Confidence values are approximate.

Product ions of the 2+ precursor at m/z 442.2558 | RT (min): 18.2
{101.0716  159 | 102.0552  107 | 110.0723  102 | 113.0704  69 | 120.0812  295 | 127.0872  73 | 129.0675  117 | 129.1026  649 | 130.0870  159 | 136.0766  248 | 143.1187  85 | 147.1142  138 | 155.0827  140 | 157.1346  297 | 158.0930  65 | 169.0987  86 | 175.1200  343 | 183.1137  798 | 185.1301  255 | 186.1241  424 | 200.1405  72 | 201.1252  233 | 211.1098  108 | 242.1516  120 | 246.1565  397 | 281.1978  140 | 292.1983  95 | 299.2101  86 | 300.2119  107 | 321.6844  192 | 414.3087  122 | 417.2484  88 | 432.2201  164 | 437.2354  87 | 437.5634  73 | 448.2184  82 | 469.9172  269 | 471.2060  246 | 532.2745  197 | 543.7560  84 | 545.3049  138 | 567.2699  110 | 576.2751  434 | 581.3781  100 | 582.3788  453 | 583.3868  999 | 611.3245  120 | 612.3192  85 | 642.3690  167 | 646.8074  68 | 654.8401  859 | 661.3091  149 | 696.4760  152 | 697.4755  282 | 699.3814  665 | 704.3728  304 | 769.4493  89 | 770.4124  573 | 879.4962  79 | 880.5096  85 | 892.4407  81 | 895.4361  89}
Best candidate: IAGPLADAR
Estimated confidence: firm, 99%
Lower-ranked matches: -
Modifications: none
Formula: C38H66N12O12
Error: +5.3 ppm
From protein: DUF3883 domain-containing protein (GFC01_12355, A0A6N7ISX4)
Residues whose order the peaks leave open: A6-D7
Peak assignments: {"y1": 175.12, "y2": 246.16, "y4": 432.22, "y5": 545.30, "y6": 642.37, "y6^2": 321.68, "y7": 699.38, "y8": 770.41, "b2": 185.13, "b3": 242.15, "y1-NH3": 158.09, "a2": 157.13}

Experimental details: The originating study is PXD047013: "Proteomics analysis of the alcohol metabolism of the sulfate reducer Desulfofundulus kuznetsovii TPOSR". Sample origin: Desulfofundulus sp. TPOSR. Sample conditions: strain: TPOSR (DSM 110707); genome: GCF_011393055.1; material: cells; treatment: lactate (20 mM) as electron donor; time: mid-exponential phase. The proteins had been digested by trypsin. Instrument: Orbitrap Exploris 480; fragmentation: HCD.